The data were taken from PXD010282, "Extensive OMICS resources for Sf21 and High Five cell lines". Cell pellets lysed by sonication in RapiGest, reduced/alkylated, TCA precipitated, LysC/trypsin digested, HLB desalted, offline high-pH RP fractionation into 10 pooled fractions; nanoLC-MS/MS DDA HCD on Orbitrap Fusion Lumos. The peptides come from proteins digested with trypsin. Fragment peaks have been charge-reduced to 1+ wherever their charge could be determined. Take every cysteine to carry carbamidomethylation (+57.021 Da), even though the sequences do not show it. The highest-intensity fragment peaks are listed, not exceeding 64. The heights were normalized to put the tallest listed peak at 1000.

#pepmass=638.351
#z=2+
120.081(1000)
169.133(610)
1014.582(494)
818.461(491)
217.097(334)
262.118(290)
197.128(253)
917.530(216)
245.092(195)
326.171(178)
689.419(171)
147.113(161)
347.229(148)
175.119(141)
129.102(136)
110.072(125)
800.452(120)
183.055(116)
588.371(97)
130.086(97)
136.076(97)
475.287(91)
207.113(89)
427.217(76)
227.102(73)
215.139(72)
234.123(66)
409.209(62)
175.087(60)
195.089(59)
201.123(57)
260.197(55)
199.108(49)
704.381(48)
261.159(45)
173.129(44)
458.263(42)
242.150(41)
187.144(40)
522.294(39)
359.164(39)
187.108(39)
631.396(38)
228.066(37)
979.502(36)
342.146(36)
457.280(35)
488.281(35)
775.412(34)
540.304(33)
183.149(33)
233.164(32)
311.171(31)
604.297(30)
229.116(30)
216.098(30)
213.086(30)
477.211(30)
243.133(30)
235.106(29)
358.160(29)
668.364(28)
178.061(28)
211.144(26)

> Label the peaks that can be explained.
| m/z | ion |
|---|---|
| 147.113 | y1 |
| 260.197 | y2 |
| 347.229 | y3 |
| 475.287 | y4 |
| 588.371 | y5 |
| 689.419 | y6 |
| 818.461 | y7 |
| 917.530 | y8 |
| 1014.582 | y9 |
| 262.118 | b2 |
| 129.102 | y1-H2O |
| 130.086 | y1-NH3 |
| 457.280 | y4-H2O |
| 458.263 | y4-NH3 |
| 800.452 | y7-H2O |
| 245.092 | b2-NH3 |
| 342.146 | b3-NH3 |
| 234.123 | a2 |
| 169.133 | int. PV-CO |
| 173.129 | int. SL-CO |
| 187.144 | int. TL-CO |
| 197.128 | int. PV |
| 201.123 | int. SL |
| 215.139 | int. TL |
| 216.098 | int. QS |
| 229.116 | int. VE |
| 242.150 | int. LQ |
| 311.171 | int. NPV |
| 326.171 | int. PVE |
| 427.217 | int. PVET |
| 540.304 | int. PVETL |
| 668.364 | int. PVETLQ |
| 120.081 | imm F |

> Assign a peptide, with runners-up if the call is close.
FNPVETLQSLK
Posterior probability: 99%
Competing matches: -

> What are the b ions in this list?
b2.

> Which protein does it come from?
SFRICE_017506 (SFRICE_017506, A0A2H1WX13, Spodoptera frugiperda), residues 949 to 959; number of other genes with the same peptide: 1.